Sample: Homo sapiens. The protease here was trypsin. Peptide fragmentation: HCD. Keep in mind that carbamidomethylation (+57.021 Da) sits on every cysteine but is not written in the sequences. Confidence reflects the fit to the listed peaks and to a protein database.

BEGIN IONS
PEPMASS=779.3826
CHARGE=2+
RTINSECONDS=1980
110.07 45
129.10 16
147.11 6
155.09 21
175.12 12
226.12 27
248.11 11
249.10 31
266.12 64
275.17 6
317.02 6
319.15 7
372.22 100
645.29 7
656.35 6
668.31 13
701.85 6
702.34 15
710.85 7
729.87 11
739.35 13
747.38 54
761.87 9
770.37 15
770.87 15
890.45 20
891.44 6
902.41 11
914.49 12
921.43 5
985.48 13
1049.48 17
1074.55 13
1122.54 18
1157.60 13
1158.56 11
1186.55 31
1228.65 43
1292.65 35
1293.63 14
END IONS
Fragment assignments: 147.11 = y1, 275.17 = y2, 372.22 = y3, 656.35 = y5, 890.45 = y7, 1074.55 = y9, 1292.65 = y11, 710.85 = y12++, 266.12 = b2, 668.31 = b6, 739.35 = b7, 902.41 = b8, 1049.48 = b9, 1186.55 = b10, 129.10 = y1-H2O, 1157.60 = y10-CH4SO, 1228.65 = y11-CH4SO, 702.34 = y12-NH3++, 248.11 = b2-H2O, 249.10 = b2-NH3, 319.15 = b3-H2O, 1122.54 = b10-CH4SO, 747.38 = parent-CH4SO++, 770.37 = parent-H2O++, 770.87 = parent-NH3++, 226.12 = int. PQ, 110.07 = imm(H)
Top candidate: HQAM(ox)AIAYFHPQK (confidence 99%)
Chemical formula: C71H104N20O18S
Mass error: -3.3 ppm
Explained intensity: 83%
Cleavages seen: 10 of 12
Protein: tRNA (uracil-5-)-methyltransferase homolog A (TRMT2A, Q8IZ69)
Observed mass: 1556.751 Da
Order taken from the database: A3-M4, A5-I6